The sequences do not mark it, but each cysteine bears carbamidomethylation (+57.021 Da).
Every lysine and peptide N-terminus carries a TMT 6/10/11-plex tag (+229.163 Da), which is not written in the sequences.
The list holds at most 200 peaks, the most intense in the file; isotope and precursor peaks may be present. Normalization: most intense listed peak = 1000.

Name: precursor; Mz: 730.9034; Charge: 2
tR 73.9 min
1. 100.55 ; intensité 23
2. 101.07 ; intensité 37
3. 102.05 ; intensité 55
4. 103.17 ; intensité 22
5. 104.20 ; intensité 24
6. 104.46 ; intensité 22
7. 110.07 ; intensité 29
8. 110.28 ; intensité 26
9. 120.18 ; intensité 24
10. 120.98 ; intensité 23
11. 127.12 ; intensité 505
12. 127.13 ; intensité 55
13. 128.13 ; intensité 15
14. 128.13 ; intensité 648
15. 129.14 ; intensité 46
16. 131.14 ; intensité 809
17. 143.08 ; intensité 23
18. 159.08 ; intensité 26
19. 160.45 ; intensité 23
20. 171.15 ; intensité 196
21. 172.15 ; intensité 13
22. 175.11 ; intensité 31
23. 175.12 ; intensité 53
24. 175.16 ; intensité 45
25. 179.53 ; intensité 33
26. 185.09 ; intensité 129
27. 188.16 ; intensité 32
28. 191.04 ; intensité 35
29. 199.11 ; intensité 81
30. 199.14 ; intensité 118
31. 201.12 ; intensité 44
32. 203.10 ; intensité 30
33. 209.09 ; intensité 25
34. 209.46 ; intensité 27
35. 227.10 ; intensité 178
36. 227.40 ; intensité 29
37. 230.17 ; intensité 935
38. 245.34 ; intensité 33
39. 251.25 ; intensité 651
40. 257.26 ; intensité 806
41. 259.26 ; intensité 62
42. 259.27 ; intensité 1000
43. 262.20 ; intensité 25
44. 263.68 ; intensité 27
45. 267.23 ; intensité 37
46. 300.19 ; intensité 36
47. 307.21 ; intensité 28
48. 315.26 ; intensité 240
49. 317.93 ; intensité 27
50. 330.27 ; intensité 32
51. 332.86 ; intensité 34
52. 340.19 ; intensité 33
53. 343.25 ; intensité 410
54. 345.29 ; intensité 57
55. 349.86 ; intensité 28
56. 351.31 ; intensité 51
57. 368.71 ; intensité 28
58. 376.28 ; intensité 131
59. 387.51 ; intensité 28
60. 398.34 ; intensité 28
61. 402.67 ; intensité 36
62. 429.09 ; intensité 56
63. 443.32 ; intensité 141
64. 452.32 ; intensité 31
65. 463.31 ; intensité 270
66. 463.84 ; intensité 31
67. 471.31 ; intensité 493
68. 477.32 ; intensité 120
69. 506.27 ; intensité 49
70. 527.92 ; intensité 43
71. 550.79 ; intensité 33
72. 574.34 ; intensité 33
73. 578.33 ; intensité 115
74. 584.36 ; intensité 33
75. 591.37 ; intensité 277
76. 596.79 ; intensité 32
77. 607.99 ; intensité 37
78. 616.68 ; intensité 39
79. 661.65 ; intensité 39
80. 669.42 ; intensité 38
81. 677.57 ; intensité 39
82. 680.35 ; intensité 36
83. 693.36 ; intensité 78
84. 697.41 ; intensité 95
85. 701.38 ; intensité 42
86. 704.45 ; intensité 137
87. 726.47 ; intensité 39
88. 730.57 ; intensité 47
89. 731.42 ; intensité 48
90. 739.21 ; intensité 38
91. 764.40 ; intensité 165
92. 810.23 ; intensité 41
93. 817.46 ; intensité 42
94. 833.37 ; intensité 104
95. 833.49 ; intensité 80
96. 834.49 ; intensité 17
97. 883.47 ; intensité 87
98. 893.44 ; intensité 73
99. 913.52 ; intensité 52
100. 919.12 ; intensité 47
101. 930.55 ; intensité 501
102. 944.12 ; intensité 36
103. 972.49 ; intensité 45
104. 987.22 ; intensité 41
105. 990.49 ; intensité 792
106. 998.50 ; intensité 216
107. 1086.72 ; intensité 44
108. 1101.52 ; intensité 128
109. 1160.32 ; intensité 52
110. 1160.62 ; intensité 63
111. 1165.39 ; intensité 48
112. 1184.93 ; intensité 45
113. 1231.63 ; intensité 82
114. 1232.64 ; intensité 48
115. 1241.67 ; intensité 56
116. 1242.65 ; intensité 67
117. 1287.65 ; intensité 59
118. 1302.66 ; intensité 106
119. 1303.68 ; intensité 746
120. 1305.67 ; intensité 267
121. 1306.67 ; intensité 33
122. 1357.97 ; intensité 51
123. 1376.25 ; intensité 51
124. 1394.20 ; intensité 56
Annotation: 463.31 -> y2; 578.33 -> y3; 693.36 -> y4; 764.40 -> y5; 893.44 -> y6; 990.49 -> y7; 343.25 -> b1; 471.31 -> b2; 697.41 -> b4; 883.47 -> b6; 998.50 -> b7; 972.49 -> y7-H2O; 1101.52 -> y8-NH3; 315.26 -> a1; 443.32 -> a2; 669.42 -> a4; 101.07 -> imm(Q); 102.05 -> imm(E); 230.17 -> intact tag; 127.12 -> tag reporter; 127.13 -> tag reporter; 128.13 -> tag reporter; 128.13 -> tag reporter; 129.14 -> tag reporter; 131.14 -> tag reporter
Possible peptides:
1. LQPEADDKS (confidence 99%)
Explained intensity: 43%
Cleavages seen: 7 of 8
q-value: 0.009
Protein: Uncharacterized protein (MGAL_10B077959, A0A8B6D786)
Location: 160-168
Species: Mytilus galloprovincialis
Measured neutral mass: 1459.792 Da
Specificity: one end was not made by the enzyme
Order taken from the database: K8-S9

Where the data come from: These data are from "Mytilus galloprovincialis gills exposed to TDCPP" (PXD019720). Taxon: Mytilus galloprovincialis. Experimental condition: run type: fraction series; material: gills; mixed conditions: control, solvent control (acetone) and TDCPP 10 µg/L at 7 and 28 days; extract: high pH reversed-phase peptide fraction; fraction: fraction 1. The protease used was trypsin. The instrument used was LTQ Orbitrap Elite.